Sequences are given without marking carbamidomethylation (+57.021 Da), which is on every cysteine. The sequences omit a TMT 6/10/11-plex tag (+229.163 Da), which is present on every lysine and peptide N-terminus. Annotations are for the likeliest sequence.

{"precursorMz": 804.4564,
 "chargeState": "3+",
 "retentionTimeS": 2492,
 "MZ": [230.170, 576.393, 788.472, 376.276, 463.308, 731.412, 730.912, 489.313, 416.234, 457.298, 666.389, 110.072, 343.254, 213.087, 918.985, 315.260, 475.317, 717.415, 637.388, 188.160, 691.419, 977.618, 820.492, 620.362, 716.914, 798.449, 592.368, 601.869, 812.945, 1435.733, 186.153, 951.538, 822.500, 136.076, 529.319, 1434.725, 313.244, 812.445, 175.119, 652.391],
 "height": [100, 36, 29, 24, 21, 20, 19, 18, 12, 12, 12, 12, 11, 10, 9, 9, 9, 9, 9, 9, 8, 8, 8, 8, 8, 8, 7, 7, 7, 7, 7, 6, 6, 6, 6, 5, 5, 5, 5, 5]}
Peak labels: 136.076 = Y immonium, 213.087 = internal PD, 230.170 = whole tag, 315.260 = a1, 343.254 = b1, 376.276 = y1, 457.298 = b2, 463.308 = y2, 489.313 = b4²⁺, 576.393 = y3, 592.368 = a3, 601.869 = b6²⁺, 620.362 = b3, 666.389 = b7²⁺, 691.419 = y4, 730.912 = b8²⁺, 731.412 = b8²⁺ isotope, 788.472 = y5, 798.449 = precursor-H2O³⁺, 812.445 = b9²⁺, 812.945 = b9²⁺ isotope, 951.538 = y6, 977.618 = b4, 1434.725 = y10, 1435.733 = y10 isotope
Best hit: LNYKPQEEYPDLSK (99%)
Mods: only the fixed ones
Elemental formula: C102[13C]12H178N21[15N]3O32
Calculated mass: 2410.3353 Da
Protein match: Creatine kinase M-type (Ckm, P07310)
Residues: 12-25
Organism: Mus musculus
Observed mass: 2410.347 Da

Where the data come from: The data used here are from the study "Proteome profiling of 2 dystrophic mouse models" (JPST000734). The sample was obtained from Mus musculus. enzyme=trypsin. Peptides were fragmented with HCD and the spectra were recorded on Q Exactive.